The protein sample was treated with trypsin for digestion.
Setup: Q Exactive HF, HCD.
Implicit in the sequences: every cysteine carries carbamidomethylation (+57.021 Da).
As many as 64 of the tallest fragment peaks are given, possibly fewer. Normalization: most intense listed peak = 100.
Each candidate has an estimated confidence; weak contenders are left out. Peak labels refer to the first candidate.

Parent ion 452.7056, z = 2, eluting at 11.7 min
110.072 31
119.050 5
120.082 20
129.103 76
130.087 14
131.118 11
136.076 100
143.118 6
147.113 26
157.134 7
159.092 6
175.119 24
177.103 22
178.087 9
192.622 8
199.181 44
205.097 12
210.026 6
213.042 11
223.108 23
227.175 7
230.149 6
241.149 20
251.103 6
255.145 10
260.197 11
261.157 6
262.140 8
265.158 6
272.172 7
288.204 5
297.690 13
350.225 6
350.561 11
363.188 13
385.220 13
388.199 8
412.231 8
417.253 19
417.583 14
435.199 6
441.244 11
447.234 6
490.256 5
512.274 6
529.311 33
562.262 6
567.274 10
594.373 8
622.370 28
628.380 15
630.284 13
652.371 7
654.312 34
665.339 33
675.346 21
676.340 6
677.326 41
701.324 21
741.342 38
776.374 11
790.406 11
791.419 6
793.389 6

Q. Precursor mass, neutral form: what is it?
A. First m/z − 1.00728, then × 2: 903.397 Da.

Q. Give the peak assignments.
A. 147.113 y1 +K; 262.140 y2 +D; 363.188 y3 +T; 567.274 y5 +GF; 654.312 y6 +S; 741.342 y7 +S; 251.103 b2 +YS; 129.103 y1-H2O; 130.087 y1-NH3; 223.108 a2; 120.082 imm(F); 136.076 imm(Y)

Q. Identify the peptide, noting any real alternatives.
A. {"YSSGFTDK": "99%"}